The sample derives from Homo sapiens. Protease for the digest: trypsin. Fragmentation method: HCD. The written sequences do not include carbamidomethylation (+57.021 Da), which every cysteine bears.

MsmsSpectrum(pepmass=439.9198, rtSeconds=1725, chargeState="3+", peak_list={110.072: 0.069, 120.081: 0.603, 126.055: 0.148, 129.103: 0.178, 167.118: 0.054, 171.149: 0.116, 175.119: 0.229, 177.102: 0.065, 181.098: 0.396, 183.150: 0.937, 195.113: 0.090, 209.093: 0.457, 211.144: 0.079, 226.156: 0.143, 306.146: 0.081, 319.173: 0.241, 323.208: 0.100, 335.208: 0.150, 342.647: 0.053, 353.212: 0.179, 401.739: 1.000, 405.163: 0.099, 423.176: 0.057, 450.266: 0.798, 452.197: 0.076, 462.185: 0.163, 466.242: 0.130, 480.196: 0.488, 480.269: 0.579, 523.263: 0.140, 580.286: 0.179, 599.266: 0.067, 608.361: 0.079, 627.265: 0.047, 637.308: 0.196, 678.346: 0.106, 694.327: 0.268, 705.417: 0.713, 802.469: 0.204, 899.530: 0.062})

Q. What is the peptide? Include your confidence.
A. [Gln->pyro-Glu]-QPPIPPPKPAHR (0.99)

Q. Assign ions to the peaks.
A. y1 = 175.119; y4 = 480.269; y5 = 608.361; y6 = 705.417; y6(2+) = 353.212; y7 = 802.469; y7(2+) = 401.739; y8 = 899.530; y8(2+) = 450.266; b2 = 209.093; b3 = 306.146; a2 = 181.098; PP-28 internal = 167.118; PI-28 internal = 183.150; PP internal = 195.113; PI internal = 211.144; PK internal = 226.156; PPK internal = 323.208; immonium H = 110.072

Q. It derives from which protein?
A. Phosphatase and actin regulator 4 (PHACTR4, Q8IZ21), residues 257 to 268.

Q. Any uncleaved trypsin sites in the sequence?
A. There are none.

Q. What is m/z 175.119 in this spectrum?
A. m/z 175.119 corresponds to y1, i.e. the last residue (R), charge 1+.